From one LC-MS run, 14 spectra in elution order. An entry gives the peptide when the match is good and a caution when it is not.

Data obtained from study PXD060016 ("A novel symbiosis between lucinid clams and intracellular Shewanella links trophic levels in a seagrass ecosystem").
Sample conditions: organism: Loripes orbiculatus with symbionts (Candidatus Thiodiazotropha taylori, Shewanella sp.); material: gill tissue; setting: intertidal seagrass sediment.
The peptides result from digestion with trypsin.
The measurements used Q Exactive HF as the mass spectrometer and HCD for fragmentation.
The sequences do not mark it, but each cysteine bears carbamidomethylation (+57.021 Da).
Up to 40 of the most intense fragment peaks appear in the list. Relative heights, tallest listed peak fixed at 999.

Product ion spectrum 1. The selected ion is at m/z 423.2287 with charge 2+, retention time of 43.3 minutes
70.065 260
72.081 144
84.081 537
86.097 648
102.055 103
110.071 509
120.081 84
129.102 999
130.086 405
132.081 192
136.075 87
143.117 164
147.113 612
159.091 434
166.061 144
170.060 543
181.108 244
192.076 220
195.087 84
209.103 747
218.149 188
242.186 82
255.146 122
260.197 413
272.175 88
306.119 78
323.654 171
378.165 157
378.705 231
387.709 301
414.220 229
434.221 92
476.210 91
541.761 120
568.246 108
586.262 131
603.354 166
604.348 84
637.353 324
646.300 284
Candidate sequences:
  AHTFEIK (75%)
Observed mass: 844.443 Da
Identified fragments:
ion	m/z
immonium K-NH3	84.081
immonium L/I	86.097
immonium E	102.055
immonium H	110.071
immonium F	120.081
y1-H2O	129.102
y1-NH3	130.086
y1	147.113
a2	181.108
b2	209.103
y2-H2O	242.186
y2	260.197
int. TFE	378.165
y6-H2O²⁺	378.705
y6²⁺	387.709
parent-H2O²⁺	414.220
b5-H2O	568.246
b5	586.262
y5	637.353

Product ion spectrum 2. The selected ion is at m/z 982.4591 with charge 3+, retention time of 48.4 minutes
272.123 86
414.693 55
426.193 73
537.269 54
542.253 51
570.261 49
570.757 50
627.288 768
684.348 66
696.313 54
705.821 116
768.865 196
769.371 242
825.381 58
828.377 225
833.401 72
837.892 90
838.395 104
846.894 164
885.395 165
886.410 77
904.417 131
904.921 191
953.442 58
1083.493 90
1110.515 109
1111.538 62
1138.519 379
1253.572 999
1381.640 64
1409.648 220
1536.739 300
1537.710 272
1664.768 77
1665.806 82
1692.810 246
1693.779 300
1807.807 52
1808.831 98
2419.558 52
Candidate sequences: none found
Observed mass: 2944.355 Da

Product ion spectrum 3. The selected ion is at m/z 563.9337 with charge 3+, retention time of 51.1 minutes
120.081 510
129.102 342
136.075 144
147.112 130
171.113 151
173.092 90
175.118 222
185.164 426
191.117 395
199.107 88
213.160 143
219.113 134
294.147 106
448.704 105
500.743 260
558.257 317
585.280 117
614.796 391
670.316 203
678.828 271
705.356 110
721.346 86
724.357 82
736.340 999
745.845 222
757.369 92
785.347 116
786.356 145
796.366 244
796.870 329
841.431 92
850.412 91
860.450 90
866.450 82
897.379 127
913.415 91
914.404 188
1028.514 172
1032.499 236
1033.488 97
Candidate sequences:
  AFDQIDNAPEERER (90%)
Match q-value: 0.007
Observed mass: 1688.779 Da
Order not shown by the fragments: A1-F2, N7-E13
Identified fragments:
ion	m/z
immonium F	120.081
y1	175.118
a2	191.117
b2	219.113
y8²⁺	500.743
y9²⁺	558.257
y10²⁺	614.796
y11-NH3²⁺	670.316
y11²⁺	678.828
y12²⁺	736.340

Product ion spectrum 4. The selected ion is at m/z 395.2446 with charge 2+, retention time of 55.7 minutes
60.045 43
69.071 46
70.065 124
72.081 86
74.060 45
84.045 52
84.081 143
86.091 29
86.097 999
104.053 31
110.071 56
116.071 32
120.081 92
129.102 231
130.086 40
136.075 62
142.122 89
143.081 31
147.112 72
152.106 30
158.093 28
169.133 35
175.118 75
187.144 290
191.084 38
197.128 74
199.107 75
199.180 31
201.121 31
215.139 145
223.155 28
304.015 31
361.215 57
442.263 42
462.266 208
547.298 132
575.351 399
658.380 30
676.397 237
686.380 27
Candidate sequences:
  ITLTVSR (90%)
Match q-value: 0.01
Observed mass: 788.475 Da
Order not shown by the fragments: V5-S6
Identified fragments:
ion	m/z
immonium S	60.045
immonium V	72.081
immonium T	74.060
immonium L/I	86.097
y1-NH3	158.093
y1	175.118
a2	187.144
b2-H2O	197.128
int. TV	201.121
b2	215.139
y3	361.215
y4	462.266
y5	575.351
y6-H2O	658.380
y6	676.397

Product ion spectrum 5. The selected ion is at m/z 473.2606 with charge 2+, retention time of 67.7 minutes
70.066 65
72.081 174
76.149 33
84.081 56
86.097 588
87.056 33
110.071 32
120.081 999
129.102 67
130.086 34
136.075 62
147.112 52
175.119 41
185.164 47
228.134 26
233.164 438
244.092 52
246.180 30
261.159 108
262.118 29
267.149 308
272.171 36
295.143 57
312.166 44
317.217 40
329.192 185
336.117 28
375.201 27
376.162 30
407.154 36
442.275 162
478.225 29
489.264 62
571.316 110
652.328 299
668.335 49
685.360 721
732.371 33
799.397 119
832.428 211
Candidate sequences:
  LFNELGPR (99%)
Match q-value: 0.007
Observed mass: 944.507 Da
Order not shown by the fragments: none
Identified fragments:
ion	m/z
immonium P	70.066
immonium L/I	86.097
immonium N	87.056
immonium F	120.081
y1	175.119
a2	233.164
int. NE	244.092
b2	261.159
int. FN	262.118
y2	272.171
y3-NH3	312.166
y3	329.192
b3	375.201
y4	442.275
y5	571.316
y6-NH3	668.335
y6	685.360
y7	832.428

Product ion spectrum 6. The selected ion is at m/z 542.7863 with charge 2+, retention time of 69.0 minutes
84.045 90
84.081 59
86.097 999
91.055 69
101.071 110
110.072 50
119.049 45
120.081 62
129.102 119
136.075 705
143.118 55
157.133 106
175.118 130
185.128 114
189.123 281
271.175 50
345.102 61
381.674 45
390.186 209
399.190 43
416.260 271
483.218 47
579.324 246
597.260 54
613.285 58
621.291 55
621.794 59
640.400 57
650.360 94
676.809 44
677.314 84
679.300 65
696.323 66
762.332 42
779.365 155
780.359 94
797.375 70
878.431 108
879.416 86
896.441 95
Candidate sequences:
  GPQAENVTVIG (90%)
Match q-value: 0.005
Observed mass: 1083.558 Da
Order not shown by the fragments: G1-E5, I10-G11
Identified fragments:
ion	m/z
immonium E-H2O	84.045
immonium L/I	86.097
immonium Q	101.071
y2	189.123
b5	483.218
b6	597.260
b7-NH3	679.300
b7	696.323
b8-H2O	779.365
b8	797.375
b9-H2O	878.431
b9-NH3	879.416
b9	896.441

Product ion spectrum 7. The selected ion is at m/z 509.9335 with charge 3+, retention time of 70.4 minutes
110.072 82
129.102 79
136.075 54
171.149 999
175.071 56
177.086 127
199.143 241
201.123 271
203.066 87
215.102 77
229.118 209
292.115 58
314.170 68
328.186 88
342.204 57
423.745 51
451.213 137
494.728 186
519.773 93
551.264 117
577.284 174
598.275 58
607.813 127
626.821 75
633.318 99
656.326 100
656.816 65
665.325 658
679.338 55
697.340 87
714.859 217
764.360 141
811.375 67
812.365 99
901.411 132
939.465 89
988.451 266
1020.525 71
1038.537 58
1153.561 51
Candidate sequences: unknown
Observed mass: 1526.779 Da

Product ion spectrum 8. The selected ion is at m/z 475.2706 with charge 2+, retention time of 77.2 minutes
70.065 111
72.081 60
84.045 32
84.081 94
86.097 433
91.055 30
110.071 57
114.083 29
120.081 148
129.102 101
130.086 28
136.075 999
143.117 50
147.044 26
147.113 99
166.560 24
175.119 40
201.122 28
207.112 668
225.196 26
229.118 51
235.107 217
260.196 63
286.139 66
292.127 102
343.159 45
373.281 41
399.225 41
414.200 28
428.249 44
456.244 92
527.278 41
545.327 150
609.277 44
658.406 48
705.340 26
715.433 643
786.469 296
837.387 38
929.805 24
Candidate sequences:
  YAGIGDIIK (95%)
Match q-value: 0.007
Observed mass: 948.527 Da
Order not shown by the fragments: G5-D6
Identified fragments:
ion	m/z
immonium K-NH3	84.081
immonium L/I	86.097
y1-H2O	129.102
y1-NH3	130.086
immonium Y	136.075
y1	147.113
int. DI-CO	201.122
a2	207.112
int. DI	229.118
b2	235.107
y2	260.196
int. IGD	286.139
b3	292.127
int. GIGD	343.159
y3	373.281
int. IGDI	399.225
y5	545.327
y6	658.406
y7	715.433
y8	786.469

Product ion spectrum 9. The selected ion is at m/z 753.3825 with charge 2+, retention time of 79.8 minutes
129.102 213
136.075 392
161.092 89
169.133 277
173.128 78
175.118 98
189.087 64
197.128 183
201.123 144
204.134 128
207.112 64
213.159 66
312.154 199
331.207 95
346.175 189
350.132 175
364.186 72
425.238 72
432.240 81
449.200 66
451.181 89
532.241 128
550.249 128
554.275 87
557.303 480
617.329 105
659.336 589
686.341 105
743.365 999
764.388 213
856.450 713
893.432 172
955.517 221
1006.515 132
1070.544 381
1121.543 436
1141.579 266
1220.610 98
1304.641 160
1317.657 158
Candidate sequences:
  STPVDLEFGQVEKG (90%)
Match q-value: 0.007
Observed mass: 1504.750 Da
Order not shown by the fragments: S1-T2, G9-Q10, V11-E12, K13-G14
Identified fragments:
ion	m/z
a2	161.092
b2	189.087
y2	204.134
int. PVD	312.154
int. PVDL	425.238
y4	432.240
y6	617.329
y12²⁺	659.336
y7	764.388
y8	893.432
y9	1006.515
y10	1121.543
y11	1220.610
y12	1317.657

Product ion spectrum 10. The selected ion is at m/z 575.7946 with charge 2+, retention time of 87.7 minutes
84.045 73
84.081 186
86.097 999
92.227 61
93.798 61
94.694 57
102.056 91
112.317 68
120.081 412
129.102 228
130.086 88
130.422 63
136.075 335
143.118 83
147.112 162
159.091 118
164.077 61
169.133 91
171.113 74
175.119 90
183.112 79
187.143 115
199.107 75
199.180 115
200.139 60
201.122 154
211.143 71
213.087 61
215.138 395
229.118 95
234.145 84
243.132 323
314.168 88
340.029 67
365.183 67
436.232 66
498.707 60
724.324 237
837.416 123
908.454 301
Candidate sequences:
  LEALFPDMSK (90%)
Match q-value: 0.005
Observed mass: 1149.575 Da
Order not shown by the fragments: L1-E2, F5-D7
Identified fragments:
ion	m/z
immonium E-H2O	84.045
immonium K-NH3	84.081
immonium L/I	86.097
immonium E	102.056
immonium F	120.081
y1-H2O	129.102
y1-NH3	130.086
y1	147.112
int. PD	213.087
a2	215.138
y2	234.145
b2	243.132
b3	314.168
y3	365.183
y6	724.324
y7	837.416
y8	908.454

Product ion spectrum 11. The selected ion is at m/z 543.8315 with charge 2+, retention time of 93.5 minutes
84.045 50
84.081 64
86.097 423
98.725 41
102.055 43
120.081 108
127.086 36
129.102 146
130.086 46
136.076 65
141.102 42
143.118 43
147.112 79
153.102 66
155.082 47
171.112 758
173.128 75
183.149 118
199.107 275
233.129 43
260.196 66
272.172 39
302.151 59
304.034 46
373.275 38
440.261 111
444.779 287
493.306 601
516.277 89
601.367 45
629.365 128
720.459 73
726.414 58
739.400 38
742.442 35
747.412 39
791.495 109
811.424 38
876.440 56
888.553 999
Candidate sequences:
  TPPASFLLLK (98%)
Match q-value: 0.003
Observed mass: 1085.648 Da
Order not shown by the fragments: S5-L7
Identified fragments:
ion	m/z
immonium K-NH3	84.081
immonium L/I	86.097
immonium F	120.081
y1-H2O	129.102
y1-NH3	130.086
y1	147.112
a2	171.112
b2	199.107
y2	260.196
y3	373.275
y8²⁺	444.779
y9²⁺	493.306
int. PASFL	516.277
int. PASFLL	629.365
y6	720.459
y7	791.495
y8	888.553

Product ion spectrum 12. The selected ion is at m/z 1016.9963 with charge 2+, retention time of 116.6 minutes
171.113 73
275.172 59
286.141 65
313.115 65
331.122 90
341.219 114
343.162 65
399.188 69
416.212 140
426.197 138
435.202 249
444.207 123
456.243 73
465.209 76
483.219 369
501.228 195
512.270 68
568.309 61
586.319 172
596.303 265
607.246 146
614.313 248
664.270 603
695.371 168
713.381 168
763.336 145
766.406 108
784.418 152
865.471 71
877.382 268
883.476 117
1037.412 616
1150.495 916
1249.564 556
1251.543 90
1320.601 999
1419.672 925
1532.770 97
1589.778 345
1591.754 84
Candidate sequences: no peptide assigned
Observed mass: 2031.978 Da

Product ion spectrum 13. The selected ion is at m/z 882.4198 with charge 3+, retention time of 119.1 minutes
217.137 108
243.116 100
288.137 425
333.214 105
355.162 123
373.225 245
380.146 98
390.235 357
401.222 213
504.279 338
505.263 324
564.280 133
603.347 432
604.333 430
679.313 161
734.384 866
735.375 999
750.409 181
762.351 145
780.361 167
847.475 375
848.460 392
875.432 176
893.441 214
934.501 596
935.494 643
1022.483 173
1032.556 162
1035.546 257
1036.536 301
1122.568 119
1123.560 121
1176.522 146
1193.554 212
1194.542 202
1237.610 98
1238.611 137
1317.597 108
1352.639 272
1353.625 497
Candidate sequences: unassigned
Observed mass: 2644.238 Da

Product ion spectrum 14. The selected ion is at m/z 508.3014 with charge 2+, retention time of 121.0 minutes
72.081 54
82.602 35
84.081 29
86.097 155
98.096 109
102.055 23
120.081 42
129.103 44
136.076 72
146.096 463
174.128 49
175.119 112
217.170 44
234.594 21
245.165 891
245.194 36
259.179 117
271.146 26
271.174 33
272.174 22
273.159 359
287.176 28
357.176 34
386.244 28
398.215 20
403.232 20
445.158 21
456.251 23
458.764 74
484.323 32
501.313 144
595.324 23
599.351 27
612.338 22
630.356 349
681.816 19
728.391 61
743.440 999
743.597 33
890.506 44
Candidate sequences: no peptide assigned
Observed mass: 1014.588 Da